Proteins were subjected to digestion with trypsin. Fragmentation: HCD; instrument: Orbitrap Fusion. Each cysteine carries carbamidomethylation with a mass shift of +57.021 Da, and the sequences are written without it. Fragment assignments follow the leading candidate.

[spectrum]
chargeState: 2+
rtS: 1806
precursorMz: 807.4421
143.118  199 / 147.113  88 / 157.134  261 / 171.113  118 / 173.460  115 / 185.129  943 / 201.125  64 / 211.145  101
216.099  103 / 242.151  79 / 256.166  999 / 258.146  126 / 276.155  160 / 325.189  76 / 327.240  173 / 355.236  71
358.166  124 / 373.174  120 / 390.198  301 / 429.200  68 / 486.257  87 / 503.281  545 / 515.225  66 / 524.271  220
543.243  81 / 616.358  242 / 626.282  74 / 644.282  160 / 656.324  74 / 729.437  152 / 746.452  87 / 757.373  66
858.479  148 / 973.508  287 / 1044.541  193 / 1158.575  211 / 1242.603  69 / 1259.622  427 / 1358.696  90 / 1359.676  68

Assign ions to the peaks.
256.166 [b3], 185.129 [b2], 503.281 [y4], 390.198 [y3], 973.508 [y8], 157.134 [a2], 616.358 [y5], 143.118 [int(AV-CO)], 1044.541 [y9], 327.240 [a4], 276.155 [y2], 729.437 [y6], 858.479 [y7], 258.146 [y2-H2O], 373.174 [y3-NH3], 171.113 [int(AV)], 216.099 [int(TN)], 1358.696 [y12], 147.113 [y1], 486.257 [y4-NH3], 242.151 [int(AAV)], 355.236 [b4], 1242.603 [y11-NH3], 429.200 [int(ADEL)], 201.125 [int(VT)]

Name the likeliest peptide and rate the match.
1. IAAVTNADELILNEK (prob. 99%)

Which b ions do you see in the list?
b2, b3 and b4.

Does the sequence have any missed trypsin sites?
None were missed.

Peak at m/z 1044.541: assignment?
The peak at m/z 1044.541 comes from y9, that is, the last 9 residues (ADELILNEK), charge 1+.

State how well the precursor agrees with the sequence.
Calc. m/z 807.4409, error +1.5 ppm.